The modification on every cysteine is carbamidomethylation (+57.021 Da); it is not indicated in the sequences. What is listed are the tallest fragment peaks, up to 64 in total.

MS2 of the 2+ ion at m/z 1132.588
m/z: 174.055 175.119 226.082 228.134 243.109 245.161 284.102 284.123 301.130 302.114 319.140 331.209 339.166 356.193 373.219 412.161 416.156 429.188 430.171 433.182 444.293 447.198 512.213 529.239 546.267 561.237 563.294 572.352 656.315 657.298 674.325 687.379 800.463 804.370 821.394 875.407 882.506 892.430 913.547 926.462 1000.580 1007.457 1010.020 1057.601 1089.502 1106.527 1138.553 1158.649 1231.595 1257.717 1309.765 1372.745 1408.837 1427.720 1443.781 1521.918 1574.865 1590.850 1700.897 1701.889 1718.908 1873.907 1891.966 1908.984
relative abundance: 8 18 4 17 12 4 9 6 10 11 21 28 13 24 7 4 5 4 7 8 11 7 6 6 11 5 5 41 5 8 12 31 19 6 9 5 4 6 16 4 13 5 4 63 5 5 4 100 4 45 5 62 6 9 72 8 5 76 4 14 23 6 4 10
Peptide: LNQW(kyn)QFADVTGSLIDQLGVR [90%]
PTMs: oxidation to kynurenine on W4
Elemental formula: C100H158N28O32
Calculated monoisotopic mass: 2263.1597 Da
Cleavages seen: 17 of 19
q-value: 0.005
Taxon: Cupriavidus necator
Measured neutral mass: 2263.161 Da
Identified fragments:
- y1, 175.119
- b2, 228.134
- int(NQ), 243.109
- int(QW(kyn)), 319.140
- y3, 331.209
- b3-NH3, 339.166
- b3, 356.193
- int(NQW(kyn)), 433.182
- y4, 444.293
- int(QW(kyn)Q), 447.198
- b4-NH3, 529.239
- b4, 546.267
- y5, 572.352
- b5-H2O, 656.315
- b5-NH3, 657.298
- b5, 674.325
- y6, 687.379
- y7, 800.463
- b6-NH3, 804.370
- b6, 821.394
- b7-NH3, 875.407
- b7, 892.430
- y8, 913.547
- y9, 1000.580
- b8, 1007.457
- y18-H2O 2+, 1010.020
- y10, 1057.601
- b9-NH3, 1089.502
- b9, 1106.527
- y11, 1158.649
- y12, 1257.717
- y13, 1372.745
- y14, 1443.781
- y15, 1590.850
- y16-H2O, 1700.897
- y16-NH3, 1701.889
- y16, 1718.908
- y17-NH3, 1891.966
- y17, 1908.984

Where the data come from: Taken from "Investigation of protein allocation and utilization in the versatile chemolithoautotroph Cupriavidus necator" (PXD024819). Sample origin: Cupriavidus necator H16. Recorded for this sample: strain: H16 (DSM 428); genome: GCA_000009285.2; material: whole cells; setting: chemostat steady state; medium: minimal medium, ammonium limitation (fructose carbon source); dilution rate: 0.25 per hour. Digestion protease: trypsin. Note that the data were acquired on Q Exactive HF with HCD fragmentation.